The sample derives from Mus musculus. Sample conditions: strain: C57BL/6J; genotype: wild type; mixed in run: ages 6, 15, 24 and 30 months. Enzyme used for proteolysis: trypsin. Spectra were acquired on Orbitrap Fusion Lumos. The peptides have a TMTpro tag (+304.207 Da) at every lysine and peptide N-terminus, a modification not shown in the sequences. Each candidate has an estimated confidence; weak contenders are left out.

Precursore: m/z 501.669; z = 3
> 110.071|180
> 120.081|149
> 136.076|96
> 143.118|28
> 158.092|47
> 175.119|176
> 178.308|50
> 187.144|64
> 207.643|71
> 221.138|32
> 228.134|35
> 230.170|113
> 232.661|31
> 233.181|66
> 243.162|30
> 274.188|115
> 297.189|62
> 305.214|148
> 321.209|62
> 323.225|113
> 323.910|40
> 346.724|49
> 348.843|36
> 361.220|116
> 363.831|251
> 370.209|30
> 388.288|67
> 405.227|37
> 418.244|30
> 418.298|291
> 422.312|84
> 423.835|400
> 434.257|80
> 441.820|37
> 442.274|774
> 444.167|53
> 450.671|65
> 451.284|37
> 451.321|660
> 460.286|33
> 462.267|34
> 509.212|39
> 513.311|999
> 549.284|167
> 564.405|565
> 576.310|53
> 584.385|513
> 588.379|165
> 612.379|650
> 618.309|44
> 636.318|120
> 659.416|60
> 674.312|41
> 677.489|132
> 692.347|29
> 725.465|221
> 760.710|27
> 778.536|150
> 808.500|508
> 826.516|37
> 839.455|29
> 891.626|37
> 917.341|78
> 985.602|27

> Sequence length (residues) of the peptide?
8 amino acid residues.

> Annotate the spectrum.
y1 451.321, y2 564.405, y3 677.489, y4 778.536, y5 891.626, b1 442.274, b2 513.311, b3 612.379, b4 725.465, b5 826.516, b5-H2O 808.500, a3 584.385, imm. H 110.071, cleaved tag 305.214

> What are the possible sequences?
1. HAVLTLLK [99%]

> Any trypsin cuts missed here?
Zero.